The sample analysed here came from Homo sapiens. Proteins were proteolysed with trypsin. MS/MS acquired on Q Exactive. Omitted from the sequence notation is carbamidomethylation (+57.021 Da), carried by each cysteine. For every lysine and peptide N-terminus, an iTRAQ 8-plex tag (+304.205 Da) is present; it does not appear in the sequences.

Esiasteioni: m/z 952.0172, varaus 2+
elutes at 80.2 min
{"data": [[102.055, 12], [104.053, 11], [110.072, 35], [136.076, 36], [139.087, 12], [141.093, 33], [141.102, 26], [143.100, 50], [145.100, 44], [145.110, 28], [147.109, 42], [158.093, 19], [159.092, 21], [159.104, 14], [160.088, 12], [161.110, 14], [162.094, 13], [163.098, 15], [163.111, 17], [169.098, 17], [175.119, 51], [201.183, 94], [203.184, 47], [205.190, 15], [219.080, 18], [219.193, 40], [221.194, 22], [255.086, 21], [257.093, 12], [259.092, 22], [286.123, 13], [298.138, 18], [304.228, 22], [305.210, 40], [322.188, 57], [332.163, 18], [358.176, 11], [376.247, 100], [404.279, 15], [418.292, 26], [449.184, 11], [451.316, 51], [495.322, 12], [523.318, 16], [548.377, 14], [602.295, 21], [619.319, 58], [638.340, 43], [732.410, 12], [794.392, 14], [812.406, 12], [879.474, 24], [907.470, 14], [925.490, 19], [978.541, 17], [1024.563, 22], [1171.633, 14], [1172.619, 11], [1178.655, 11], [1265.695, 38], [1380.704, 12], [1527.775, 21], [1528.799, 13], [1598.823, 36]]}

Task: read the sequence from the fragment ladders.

From precursor m/z 952.0172 and charge 2+, the neutral mass comes to 1902.020 Da.

y ladder, starting at 19.018 for water plus a proton, read from the C-terminus:
y1 175.119: +156.101 = R
y2 322.188: +147.069 = F
y? 619.319: +297.131 = a gap of unknown composition
y? 732.410: +113.091 = L/I
y? 879.474: +147.064 = F
y? 978.541: +99.067 = V
y? 1178.655: +200.114 = tentatively L/I + S, or T + V, order unknown
y? 1265.695: +87.040 = S
y? 1380.704: +115.009 = D
y? 1527.775: +147.071 = F
Step from the last y ion to MH+: 375.25 = A with the terminal +304.21

b ladder, read from the N-terminal end, beginning with a proton (1.007):
b1 376.247: +375.240 = A with the terminal +304.21
b2 523.318: +147.071 = F
b3 638.340: +115.022 = D
b5 812.406: +174.066 = perhaps S + S
b6 925.490: +113.084 = L/I
b7 1024.563: +99.073 = V
b8 1171.633: +147.070 = F

Between the cleavages of b 812.406 and y 1178.655, by the precursor mass: 87.03 = S

So far the sequence reads AFDSSLVFL<297.131>FR, with masses in place of the unread parts. Any L could be I.

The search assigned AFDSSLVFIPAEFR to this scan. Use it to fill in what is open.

PAE accounts for the 297.131 gap (calc. 297.132).
Its calculated mass is 1902.019 Da, and the precursor gives 1902.020.

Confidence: confident
Peak annotations: 102.055 [E immonium], 158.093 [y1-NH3], 175.119 [y1], 298.138 [PAE internal], 322.188 [y2], 376.247 [b1], 495.322 [a2], 523.318 [b2], 602.295 [y5-NH3], 619.319 [y5], 638.340 [b3], 732.410 [y6], 794.392 [b5-H2O], 812.406 [b5], 879.474 [y7], 925.490 [b6], 978.541 [y8], 1024.563 [b7], 1171.633 [b8], 1178.655 [y10], 1265.695 [y11], 1380.704 [y12], 1527.775 [y13]